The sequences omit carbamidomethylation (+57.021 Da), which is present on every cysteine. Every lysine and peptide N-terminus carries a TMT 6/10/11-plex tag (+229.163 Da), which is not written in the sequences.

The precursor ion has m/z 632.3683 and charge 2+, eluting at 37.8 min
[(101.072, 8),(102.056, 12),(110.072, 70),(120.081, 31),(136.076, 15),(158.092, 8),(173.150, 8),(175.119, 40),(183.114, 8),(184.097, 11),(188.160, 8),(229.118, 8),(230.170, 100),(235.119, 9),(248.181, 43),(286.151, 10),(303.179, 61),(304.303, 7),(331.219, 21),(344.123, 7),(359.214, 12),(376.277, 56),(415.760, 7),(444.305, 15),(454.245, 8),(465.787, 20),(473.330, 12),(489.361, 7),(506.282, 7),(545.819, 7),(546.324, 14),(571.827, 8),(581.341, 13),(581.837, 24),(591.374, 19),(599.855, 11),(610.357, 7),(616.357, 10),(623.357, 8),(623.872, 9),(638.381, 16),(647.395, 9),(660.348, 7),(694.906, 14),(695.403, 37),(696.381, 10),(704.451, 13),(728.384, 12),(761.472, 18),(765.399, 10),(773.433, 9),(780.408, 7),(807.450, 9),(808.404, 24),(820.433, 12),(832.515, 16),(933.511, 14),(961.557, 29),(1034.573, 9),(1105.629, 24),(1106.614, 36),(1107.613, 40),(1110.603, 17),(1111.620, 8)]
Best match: TLFLGAEQR (confidence 99%)
Modified residues: only the fixed ones | Calculated monoisotopic mass: 1262.7186 Da | Protein match: Polypeptide N-acetylgalactosaminyltransferase 10 (Galnt10, Q925R7) | Residues: 62-70 | Species: Rattus norvegicus
Peak identities:
175.12 → y1
303.18 → y2
820.43 → y7
933.51 → y8
331.22 → b1
444.31 → b2
591.37 → b3
704.45 → b4
761.47 → b5
832.52 → b6
961.56 → b7
158.09 → y1-NH3
286.15 → y2-NH3
623.36 → precursor-H2O^2
101.07 → immonium Q
102.06 → immonium E
120.08 → immonium F
230.17 → intact tag

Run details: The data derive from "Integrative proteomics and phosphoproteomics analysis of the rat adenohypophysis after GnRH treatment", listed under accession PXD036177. Species sampled: Rattus norvegicus. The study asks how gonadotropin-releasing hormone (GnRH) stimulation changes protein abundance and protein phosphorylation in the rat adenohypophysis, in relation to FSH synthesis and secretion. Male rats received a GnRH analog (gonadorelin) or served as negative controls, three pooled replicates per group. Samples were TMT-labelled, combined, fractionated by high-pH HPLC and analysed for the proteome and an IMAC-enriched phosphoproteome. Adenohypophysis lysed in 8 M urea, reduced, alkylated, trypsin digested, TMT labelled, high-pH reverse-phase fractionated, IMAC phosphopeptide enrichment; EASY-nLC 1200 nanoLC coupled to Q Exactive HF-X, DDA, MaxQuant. Recorded for this sample: material: adenohypophysis; multiplexed conditions: negative control and GnRH (gonadorelin) treated. Digestion was done with trypsin. The technique used to fragment the peptides was HCD.